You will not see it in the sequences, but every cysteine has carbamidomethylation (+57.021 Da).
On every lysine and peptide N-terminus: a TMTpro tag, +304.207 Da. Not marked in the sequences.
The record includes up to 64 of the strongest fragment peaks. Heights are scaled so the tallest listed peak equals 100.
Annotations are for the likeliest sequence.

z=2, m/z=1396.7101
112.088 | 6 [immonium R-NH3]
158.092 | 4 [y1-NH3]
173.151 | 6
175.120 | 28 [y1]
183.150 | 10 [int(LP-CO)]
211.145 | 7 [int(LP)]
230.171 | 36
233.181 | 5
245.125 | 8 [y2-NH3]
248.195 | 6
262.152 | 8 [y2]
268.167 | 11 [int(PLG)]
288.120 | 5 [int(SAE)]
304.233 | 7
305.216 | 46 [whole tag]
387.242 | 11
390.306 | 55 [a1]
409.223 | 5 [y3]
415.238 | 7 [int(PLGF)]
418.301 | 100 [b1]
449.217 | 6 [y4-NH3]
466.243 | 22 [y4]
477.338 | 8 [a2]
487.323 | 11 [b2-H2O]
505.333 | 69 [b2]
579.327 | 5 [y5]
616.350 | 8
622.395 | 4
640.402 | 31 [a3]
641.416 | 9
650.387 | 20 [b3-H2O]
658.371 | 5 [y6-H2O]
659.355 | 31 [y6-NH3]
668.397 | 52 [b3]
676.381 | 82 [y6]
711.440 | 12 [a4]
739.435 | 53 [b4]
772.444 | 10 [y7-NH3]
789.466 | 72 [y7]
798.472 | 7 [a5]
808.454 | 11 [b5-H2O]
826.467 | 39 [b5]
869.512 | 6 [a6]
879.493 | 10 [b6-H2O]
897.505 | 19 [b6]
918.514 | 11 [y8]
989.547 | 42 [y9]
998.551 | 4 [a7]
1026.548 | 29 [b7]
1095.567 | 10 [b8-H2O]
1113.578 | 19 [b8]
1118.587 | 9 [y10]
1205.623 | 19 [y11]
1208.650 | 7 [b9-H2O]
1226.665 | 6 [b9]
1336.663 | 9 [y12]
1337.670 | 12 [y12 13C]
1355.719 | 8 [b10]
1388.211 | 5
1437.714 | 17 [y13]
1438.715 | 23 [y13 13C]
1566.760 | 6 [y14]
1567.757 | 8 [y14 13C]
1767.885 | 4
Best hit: LSYASAESLETMSEAELPLGFSR
Estimated probability: 99%
Mods: only the fixed ones | Molecular formula: C116[13C]7H195N27[15N]2O42S | Calculated mass: 2791.3911 Da | Mass error: +5.2 ppm | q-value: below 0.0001 | Precursor neutral mass: 2791.406 Da | Order not shown by the fragments: none

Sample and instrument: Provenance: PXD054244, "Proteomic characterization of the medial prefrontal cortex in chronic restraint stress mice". Organism: Mus musculus. Sample conditions: material: medial prefrontal cortex. The digestion used trypsin. Instrument: Orbitrap Fusion Lumos.